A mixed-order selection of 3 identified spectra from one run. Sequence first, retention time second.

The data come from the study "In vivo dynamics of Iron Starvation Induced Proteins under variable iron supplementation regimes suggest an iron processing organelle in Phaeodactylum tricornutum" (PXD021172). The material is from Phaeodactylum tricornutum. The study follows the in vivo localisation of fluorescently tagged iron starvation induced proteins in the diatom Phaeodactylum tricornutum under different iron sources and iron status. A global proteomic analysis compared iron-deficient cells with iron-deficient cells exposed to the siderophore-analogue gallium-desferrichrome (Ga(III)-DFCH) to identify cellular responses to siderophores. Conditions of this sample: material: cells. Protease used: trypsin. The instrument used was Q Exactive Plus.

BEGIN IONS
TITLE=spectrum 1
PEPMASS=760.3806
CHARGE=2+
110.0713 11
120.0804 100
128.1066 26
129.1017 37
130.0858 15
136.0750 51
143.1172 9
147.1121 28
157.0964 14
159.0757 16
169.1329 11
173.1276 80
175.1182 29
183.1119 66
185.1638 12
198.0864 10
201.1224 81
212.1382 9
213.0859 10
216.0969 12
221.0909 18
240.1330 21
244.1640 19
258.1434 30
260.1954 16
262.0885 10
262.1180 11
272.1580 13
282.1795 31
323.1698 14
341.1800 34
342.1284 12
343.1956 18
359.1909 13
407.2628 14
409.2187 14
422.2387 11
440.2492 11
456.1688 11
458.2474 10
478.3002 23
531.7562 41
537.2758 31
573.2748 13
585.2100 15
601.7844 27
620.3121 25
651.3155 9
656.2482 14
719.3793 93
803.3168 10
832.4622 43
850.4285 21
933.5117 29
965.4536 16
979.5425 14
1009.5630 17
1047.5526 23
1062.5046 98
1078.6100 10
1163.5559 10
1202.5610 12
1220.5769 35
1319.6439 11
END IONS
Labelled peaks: [(120.0804, "F immonium"), (129.1017, "y1-H2O"), (130.0858, "y1-NH3"), (147.1121, "y1"), (157.0964, "VG internal"), (159.0757, "GT internal"), (173.1276, "a2"), (183.1119, "b2-H2O"), (201.1224, "b2"), (213.0859, "PD internal"), (240.1330, "TVG-H2O internal"), (258.1434, "TVG internal"), (260.1954, "y2"), (282.1795, "b3-H2O"), (342.1284, "PDE internal"), (359.1909, "TVGT internal"), (407.2628, "y3"), (440.2492, "b5-H2O"), (456.1688, "PDEN internal"), (478.3002, "y4"), (531.7562, "y9 2+"), (573.2748, "y10-H2O 2+"), (585.2100, "PDENE internal"), (601.7844, "y11-H2O 2+"), (651.3155, "y12-H2O 2+"), (656.2482, "PDENEA internal"), (850.4285, "y7"), (965.4536, "y8"), (1062.5046, "y9"), (1163.5559, "y10"), (1202.5610, "y11-H2O"), (1220.5769, "y11"), (1319.6439, "y12")]
Sequence: VTVGTPDENEAFLK [90%]
RT (min): 43.8

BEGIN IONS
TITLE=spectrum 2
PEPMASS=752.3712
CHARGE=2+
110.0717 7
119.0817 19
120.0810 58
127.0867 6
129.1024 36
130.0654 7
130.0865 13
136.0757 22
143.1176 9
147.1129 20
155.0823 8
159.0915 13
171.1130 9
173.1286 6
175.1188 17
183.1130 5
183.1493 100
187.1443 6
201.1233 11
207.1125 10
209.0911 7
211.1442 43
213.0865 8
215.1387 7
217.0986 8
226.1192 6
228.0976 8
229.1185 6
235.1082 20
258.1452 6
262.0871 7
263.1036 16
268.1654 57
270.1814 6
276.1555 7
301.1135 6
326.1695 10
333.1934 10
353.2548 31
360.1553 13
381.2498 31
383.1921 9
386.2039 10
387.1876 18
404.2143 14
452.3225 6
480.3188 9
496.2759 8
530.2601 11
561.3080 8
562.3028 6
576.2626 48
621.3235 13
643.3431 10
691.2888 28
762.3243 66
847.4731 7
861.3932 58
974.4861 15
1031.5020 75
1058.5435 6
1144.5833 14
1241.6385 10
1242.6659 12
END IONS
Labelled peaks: [(120.0810, "F immonium"), (129.1024, "y1-H2O"), (130.0865, "y1-NH3"), (143.1176, "LG-CO internal"), (147.1129, "y1"), (171.1130, "LG internal"), (183.1493, "PL-CO internal"), (211.1442, "PL internal"), (213.0865, "DP internal"), (235.1082, "a2"), (258.1452, "y2-H2O"), (263.1036, "b2"), (268.1654, "PLG internal"), (270.1814, "GLV internal"), (276.1555, "y2"), (301.1135, "GDQ internal"), (326.1695, "DPL internal"), (360.1553, "b3"), (381.2498, "PLGL internal"), (383.1921, "DPLG internal"), (386.2039, "y3-H2O"), (387.1876, "y3-NH3"), (404.2143, "y3"), (480.3188, "PLGLV internal"), (530.2601, "b5"), (576.2626, "y5"), (621.3235, "y12 2+"), (643.3431, "b6"), (691.2888, "y6"), (762.3243, "y7"), (861.3932, "y8"), (974.4861, "y9"), (1031.5020, "y10"), (1144.5833, "y11"), (1241.6385, "y12")]
Sequence: FDPLGLVADGDQEK [99%]
RT (min): 62.5

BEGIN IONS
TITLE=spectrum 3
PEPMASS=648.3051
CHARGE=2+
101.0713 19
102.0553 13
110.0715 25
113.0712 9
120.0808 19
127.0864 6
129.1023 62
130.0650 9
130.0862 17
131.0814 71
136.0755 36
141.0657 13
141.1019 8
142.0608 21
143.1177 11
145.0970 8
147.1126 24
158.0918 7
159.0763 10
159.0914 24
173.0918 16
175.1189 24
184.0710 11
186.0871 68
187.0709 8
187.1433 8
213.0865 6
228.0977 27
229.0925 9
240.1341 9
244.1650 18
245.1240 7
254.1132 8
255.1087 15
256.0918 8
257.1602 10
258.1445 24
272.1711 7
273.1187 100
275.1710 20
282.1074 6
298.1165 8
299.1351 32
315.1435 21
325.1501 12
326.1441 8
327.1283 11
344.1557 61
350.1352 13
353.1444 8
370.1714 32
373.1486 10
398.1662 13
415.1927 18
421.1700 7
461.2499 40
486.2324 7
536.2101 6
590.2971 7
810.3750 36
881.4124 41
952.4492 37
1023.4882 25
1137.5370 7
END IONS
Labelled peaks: [(101.0713, "Q immonium"), (102.0553, "E immonium"), (129.1023, "y1-H2O"), (130.0862, "y1-NH3"), (131.0814, "a1"), (136.0755, "Y immonium"), (147.1126, "y1"), (158.0918, "NA-CO internal"), (159.0763, "b1"), (159.0914, "W immonium"), (186.0871, "NA internal"), (187.0709, "GE internal"), (245.1240, "a2"), (255.1087, "b2-H2O"), (256.0918, "b2-NH3"), (257.1602, "y2-H2O"), (258.1445, "y2-NH3"), (273.1187, "b2"), (275.1710, "y2"), (315.1435, "WQ internal"), (326.1441, "b3-H2O"), (327.1283, "b3-NH3"), (344.1557, "b3"), (350.1352, "YGE internal"), (373.1486, "GEW internal"), (398.1662, "b4-NH3"), (415.1927, "b4"), (421.1700, "AYGE internal"), (461.2499, "y3"), (486.2324, "b5"), (536.2101, "YGEW internal"), (590.2971, "y4"), (810.3750, "y6"), (881.4124, "y7"), (952.4492, "y8"), (1023.4882, "y9"), (1137.5370, "y10")]
Sequence: [Carbamidomethyl]-TNAAAYGEWQK [85%]
RT (min): 28.8